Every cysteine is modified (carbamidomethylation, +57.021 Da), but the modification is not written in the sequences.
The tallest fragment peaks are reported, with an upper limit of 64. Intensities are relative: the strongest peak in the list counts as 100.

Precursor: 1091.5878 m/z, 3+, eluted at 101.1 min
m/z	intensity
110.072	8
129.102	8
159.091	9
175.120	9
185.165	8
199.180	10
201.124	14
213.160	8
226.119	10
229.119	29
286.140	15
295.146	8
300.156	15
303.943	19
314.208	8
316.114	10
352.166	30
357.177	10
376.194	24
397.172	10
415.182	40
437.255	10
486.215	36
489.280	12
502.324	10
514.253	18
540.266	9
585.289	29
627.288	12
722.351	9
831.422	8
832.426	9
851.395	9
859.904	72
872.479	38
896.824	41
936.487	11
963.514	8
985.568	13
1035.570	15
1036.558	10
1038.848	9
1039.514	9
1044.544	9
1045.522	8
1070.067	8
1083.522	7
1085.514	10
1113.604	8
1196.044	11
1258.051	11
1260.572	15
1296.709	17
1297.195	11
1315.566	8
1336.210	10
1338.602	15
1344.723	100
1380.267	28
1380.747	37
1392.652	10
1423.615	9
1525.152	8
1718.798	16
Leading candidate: VEADVAPPQVQGDLKTPDLSVQLPSADLELK [probable, 90%]
PTMs: none
Theoretical neutral mass: 3271.7188 Da
Error: +7.0 ppm
Intensity explained: 39%
Bonds covered: 10 of 30
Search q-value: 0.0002
Source protein: AHNAK nucleoprotein 2 (Ahnak2, A0A7N9VR94)
Organism: Mus musculus
Residues the ladder does not order: V1-E2, P7-Q11, G12-V21, P24-D27, L28-K31
Marked peaks:
mz,ion
1344.723,y25^2+
415.182,b4
872.479,y8
585.289,b6
229.119,b2
1380.267,y26^2+
514.253,b5
300.156,b3
286.140,internal ADV
201.124,a2
985.568,y9
502.324,y4
316.114,internal EAD
1336.210,y25-NH3^2+
397.172,b4-H2O
357.177,internal ADVA
1113.604,y10
129.102,y1-H2O
1070.067,y20^2+

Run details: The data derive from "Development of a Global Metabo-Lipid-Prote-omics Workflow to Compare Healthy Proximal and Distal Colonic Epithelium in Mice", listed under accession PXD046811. This one is from Mus musculus. Recorded for this sample: genotype: wild type; health: healthy. For digestion, trypsin was used. Instrument and fragmentation method: Q Exactive HF-X, HCD.